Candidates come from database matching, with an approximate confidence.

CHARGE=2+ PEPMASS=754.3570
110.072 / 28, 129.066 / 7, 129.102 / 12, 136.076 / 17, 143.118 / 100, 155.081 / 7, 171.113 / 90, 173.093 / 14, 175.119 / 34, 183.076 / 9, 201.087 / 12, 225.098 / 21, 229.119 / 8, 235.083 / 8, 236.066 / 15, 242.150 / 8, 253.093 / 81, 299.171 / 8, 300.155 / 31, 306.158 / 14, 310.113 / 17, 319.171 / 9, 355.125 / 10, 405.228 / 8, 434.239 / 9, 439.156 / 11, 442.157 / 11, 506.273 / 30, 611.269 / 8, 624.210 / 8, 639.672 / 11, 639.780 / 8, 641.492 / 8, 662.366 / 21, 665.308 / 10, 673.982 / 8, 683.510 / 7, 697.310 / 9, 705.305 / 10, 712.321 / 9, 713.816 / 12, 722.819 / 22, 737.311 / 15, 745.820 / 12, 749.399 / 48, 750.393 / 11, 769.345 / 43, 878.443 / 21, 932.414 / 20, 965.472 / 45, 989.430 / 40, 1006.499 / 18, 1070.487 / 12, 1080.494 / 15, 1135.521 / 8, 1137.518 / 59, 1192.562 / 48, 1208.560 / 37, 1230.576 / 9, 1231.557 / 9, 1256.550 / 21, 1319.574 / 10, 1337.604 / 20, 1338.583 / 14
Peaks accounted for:
mz,ion
129.066,internal AG
143.118,a2
171.113,b2
173.093,internal EA-CO
175.119,y1
183.076,internal EA-H2O
201.087,internal EA
229.119,internal VE
300.155,b3
306.158,y2
405.228,y3
506.273,y4
662.366,y6
749.399,y7
878.443,y8
965.472,y9
1080.494,y10
1137.518,y11
1208.560,y12
1319.574,y13-H2O
1337.604,y13
Proposed peptides: {"AVEAGDSESGVTVMR": "confident"}
Molecular formula: C60H102N18O25S
Calculated monoisotopic mass: 1506.6984 Da
Explained intensity: 48%
Backbone bonds with an ion: 12 of 14
Measured neutral mass: 1506.699 Da
Probable second peptide in the scan: DHGESFQM(ox)LESGR, charge 2, m/z 754.82; its peaks: b2 253.093, b3 310.113, y3 319.171, b4 439.156, y9 1070.487, y11 1256.550

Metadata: The proteins were cleaved with trypsin. Data acquired on Q Exactive.